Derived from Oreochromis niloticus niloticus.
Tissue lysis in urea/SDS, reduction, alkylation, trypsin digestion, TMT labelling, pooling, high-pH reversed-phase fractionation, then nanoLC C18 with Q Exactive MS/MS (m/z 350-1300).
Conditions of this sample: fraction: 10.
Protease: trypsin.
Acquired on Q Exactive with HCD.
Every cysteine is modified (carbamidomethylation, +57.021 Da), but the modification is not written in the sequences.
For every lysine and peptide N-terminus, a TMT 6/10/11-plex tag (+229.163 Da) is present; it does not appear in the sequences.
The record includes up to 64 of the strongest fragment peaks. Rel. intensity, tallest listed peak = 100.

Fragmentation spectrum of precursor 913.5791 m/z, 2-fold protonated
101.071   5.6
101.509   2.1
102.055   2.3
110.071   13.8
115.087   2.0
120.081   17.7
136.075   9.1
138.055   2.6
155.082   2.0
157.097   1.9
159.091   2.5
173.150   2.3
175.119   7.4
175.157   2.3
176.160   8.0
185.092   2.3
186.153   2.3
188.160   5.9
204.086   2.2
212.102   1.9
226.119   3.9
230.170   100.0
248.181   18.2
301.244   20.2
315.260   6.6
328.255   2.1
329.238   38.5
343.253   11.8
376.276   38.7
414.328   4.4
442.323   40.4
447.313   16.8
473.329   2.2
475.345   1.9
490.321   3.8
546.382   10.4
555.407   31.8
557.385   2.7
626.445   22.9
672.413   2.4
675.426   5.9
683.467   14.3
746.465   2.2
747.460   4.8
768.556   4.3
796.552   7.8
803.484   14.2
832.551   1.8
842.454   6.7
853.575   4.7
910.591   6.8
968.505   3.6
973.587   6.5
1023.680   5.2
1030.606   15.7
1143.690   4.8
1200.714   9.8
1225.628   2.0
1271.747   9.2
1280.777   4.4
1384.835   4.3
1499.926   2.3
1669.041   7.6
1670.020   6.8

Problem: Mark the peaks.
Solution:
imm E 102.055
whole tag 230.170
a1+ 301.244
b1+ 329.238
y1+ 376.276
a2+ 414.328
b2+ 442.323
y2+ 447.313
y3+ 546.382
b3+ 555.407
b4+ 626.445
y4+ 675.426
b5+ 683.467
y5+ 746.465
a6+ 768.556
b6+ 796.552
y6+ 803.484
b7+ 853.575
b8+ 910.591
y8+ 973.587
b9+ 1023.680
y9+ 1030.606
y10+ 1143.690
y11+ 1200.714
y12+ 1271.747
b12+ 1280.777
y13+ 1384.835

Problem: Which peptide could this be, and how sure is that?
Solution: VLLAGLGGLGAEVAK - 99%

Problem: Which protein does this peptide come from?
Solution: SUMO-activating enzyme subunit 1 (SAE1, A0A669EHA3), residues 37 to 51.

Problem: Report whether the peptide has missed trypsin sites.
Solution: No missed sites.